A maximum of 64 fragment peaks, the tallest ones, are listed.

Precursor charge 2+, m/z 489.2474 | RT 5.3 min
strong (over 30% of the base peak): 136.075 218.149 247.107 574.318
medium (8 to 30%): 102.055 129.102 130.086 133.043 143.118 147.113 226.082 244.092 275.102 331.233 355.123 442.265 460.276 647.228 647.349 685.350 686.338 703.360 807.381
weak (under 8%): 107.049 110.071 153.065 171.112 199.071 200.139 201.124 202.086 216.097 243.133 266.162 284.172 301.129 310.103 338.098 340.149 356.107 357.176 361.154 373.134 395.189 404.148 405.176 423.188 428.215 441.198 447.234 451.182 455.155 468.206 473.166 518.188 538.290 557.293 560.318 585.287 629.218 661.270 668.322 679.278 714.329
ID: GLC[Carbamidomethyl]SIYHK
Assignment confidence: confident, 99%
Close rivals: n/a
Modified residues: carbamidomethylation on C3; Calculated mass: 976.4800 Da; Precursor error: +0.2 ppm; Intensity explained: 28%; Stretches of unproven order: G1-L2
Peak annotations: 110.071 -> H immonium; 129.102 -> y1-H2O; 130.086 -> y1-NH3; 133.043 -> C(cam) immonium; 136.075 -> Y immonium; 143.118 -> a2; 147.113 -> y1; 171.112 -> b2; 266.162 -> y2-H2O; 284.172 -> y2; 361.154 -> internal LC[Carbamidomethyl]S; 395.189 -> y6-H2O++; 447.234 -> y3; 560.318 -> y4; 647.349 -> y5; 807.381 -> y6

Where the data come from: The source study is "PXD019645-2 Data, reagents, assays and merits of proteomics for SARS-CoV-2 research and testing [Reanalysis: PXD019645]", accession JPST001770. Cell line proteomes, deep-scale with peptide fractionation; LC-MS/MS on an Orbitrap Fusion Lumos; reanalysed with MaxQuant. Digestion of the proteins employed trypsin. The peptides were measured on Orbitrap Fusion Lumos.